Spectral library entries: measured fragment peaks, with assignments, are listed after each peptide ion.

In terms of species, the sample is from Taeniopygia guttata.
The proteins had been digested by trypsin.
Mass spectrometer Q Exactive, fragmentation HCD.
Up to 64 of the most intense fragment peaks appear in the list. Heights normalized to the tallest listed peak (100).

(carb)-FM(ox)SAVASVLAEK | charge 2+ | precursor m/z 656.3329
100.076, 14%
101.071, 8%
108.012, 11%
110.072, 18%
115.087, 4%
119.082, 18%
120.081, 100% (imm. F)
128.071, 6%
129.066, 11%
129.102, 36% (y1-H2O)
130.086, 20% (y1-NH3)
136.076, 31%
147.113, 29% (y1)
152.071, 10%
166.062, 5%
171.113, 4%
175.119, 5%
185.164, 4%
186.123, 9%
187.107, 4%
193.097, 5%
199.181, 10%
203.118, 25%
204.135, 37%
207.125, 14%
214.086, 32%
219.113, 8%
227.175, 13%
231.113, 11%
233.102, 4%
235.119, 26%
237.123, 56%
240.134, 7%
253.118, 20%
258.145, 14% (y2-H2O)
263.104, 4%
265.119, 17%
275.084, 4%
276.157, 5% (y2)
279.098, 4%
281.113, 12%
317.219, 21%
329.181, 4% (y3-H2O)
338.116, 14% (b2)
347.194, 10% (y3)
389.127, 4%
407.138, 6% (b3-H2O)
425.150, 5% (b3)
432.246, 9%
460.277, 11% (y4)
478.178, 5% (b4-H2O)
496.184, 4% (b4)
497.207, 8%
579.314, 7%
628.294, 6%
646.377, 7% (y6)
716.373, 5%
717.415, 23% (y7)
811.409, 6%
813.427, 11%
816.484, 11% (y8)
829.414, 4%
887.519, 9% (y9)
974.552, 27% (y10)
Probability: 0.90

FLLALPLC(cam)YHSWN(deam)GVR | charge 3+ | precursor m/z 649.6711
136.076, 9% (imm. Y)
143.118, 4%
147.113, 6%
157.133, 19% (int LA-CO)
159.091, 3% (imm. W)
162.091, 3%
169.134, 2%
171.112, 5%
175.119, 19% (y1)
183.149, 27% (int LP-CO)
185.128, 27% (int LA)
185.165, 4%
186.087, 2%
197.128, 5%
199.180, 14% (int LL-CO)
201.122, 3%
204.135, 2%
211.144, 17% (int LP)
213.160, 3%
215.139, 3%
221.128, 5%
225.195, 3%
227.176, 16% (int LL)
228.134, 3%
228.175, 2%
233.165, 100% (a2)
242.150, 3%
249.123, 5%
253.191, 6%
261.160, 65% (b2)
274.121, 2% (int LC(cam))
275.173, 2%
280.165, 3%
282.181, 3% (int ALP)
298.212, 12% (int LLA)
329.221, 3%
331.209, 49% (y3)
332.199, 9%
371.175, 20% (int PLC(cam))
374.244, 17% (b3)
417.286, 4% (a4)
445.281, 8% (b4)
446.233, 16% (y4)
534.238, 4% (int PLC(cam)Y)
590.251, 7% (y9++)
631.318, 3%
632.314, 12% (y5)
643.296, 4%
646.796, 3% (y10++)
647.303, 4% (y10++ isotope)
671.296, 6% (int PLC(cam)YH)
686.318, 2% (y11-H2O++)
687.350, 4%
695.321, 30% (y11++)
719.344, 24% (y6)
751.860, 7% (y12++)
787.882, 2%
856.405, 22% (y7)
945.454, 4%
1019.465, 15% (y8)
1059.433, 7%
1179.498, 18% (y9)
1292.592, 8% (y10)
1389.632, 18% (y11)
Probability: 0.98